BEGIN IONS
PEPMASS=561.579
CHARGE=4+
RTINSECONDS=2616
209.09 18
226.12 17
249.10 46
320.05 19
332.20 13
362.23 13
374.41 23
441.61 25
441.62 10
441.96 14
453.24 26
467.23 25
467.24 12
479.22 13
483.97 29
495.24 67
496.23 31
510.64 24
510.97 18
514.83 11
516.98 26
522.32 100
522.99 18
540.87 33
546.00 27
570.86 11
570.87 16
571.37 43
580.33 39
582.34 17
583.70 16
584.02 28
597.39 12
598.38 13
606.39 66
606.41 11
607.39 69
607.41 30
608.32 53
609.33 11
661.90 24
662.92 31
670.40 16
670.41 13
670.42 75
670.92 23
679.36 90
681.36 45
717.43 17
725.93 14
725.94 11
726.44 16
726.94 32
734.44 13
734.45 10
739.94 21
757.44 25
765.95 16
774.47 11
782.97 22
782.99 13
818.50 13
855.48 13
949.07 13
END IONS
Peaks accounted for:
570.87: y9^2
606.39: y10^2
670.42: y11^2
734.44: y12^2
782.97: y13^2
522.32: y13^3
818.50: y14^2
546.00: y14^3
583.70: y15^3
249.10: b2
495.24: b4
608.32: b5
679.36: b6
597.39: y10-18^2
661.90: y11-17^2
725.93: y12-17^2
774.47: y13-17^2
467.24: a4
580.33: a5
332.20: int FLA
726.44: y12-17^2 13C
Possible sequences:
- [-17.0265]-QHVFLAPQQALSLLQRVRR (90%)
Mods: cyclisation to pyroglutamate on the N-terminus; Molecular formula: C101H167N33O25; Calculated mass: 2242.2811 Da; Share of listed intensity explained: 45%; Backbone bonds with an ion: 8 of 18; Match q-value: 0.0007; Protein: Prothrombin (F2, P19221); Position in protein: 25-43; Species: Mus musculus; Neutral mass: 2242.287 Da; Residues the ladder does not order: Q1-H2, V3-F4, L11-R19

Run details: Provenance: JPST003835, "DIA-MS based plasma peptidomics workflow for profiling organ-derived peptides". Species of origin: Mus musculus. Sample details: material: plasma; extract: endogenous peptide extract. Which protease was used? None; the peptides were measured undigested. Run on timsTOF HT.